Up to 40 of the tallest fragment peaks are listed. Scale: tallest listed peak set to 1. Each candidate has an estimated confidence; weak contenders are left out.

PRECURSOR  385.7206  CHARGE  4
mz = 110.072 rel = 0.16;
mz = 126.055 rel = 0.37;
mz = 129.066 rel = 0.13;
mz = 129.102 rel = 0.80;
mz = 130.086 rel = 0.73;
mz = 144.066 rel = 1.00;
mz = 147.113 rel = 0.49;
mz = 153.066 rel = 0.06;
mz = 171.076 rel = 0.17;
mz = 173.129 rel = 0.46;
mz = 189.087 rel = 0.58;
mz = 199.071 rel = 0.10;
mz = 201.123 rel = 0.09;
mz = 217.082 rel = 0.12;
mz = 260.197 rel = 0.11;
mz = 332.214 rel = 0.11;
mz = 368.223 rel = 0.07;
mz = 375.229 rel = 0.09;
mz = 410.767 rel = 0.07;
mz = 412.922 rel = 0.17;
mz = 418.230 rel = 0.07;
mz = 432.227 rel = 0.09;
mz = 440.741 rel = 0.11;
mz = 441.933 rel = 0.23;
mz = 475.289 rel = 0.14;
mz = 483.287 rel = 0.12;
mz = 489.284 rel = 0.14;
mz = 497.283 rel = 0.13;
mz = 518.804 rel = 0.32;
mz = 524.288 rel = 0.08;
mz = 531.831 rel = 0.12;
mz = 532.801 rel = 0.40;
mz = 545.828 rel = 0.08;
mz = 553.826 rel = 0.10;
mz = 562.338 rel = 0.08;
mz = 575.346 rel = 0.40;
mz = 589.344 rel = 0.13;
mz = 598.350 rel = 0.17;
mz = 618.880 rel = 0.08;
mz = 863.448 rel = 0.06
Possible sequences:
  DTSLETRRHLALK (prob. 99%)
Elemental formula: C65H114N22O21
Explained intensity: 44%
Bond coverage: 6 of 12
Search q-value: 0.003
Source protein: Bifunctional purine biosynthesis protein ATIC (Atic, Q9CWJ9)
Protein's organism: Mus musculus
Observed mass: 1538.853 Da
Order not shown by the fragments: D1-T2, T6-A11
Marked peaks: 110.072 imm(H) | 129.102 y1-18 | 130.086 y1-17 | 147.113 y1 | 189.087 a2 | 199.071 b2-18 | 217.082 b2 | 260.197 y2 | 332.214 y8^3 | 375.229 y9^3 | 412.922 y10^3 | 441.933 y11^3 | 553.826 y9-17^2 | 562.338 y9^2 | 618.880 y10^2

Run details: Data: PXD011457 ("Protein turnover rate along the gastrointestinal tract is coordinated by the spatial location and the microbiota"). Source organism: Mus musculus. Experimental condition: fraction: SAX fraction pH 11. The peptides result from digestion with trypsin. Frag. method: HCD.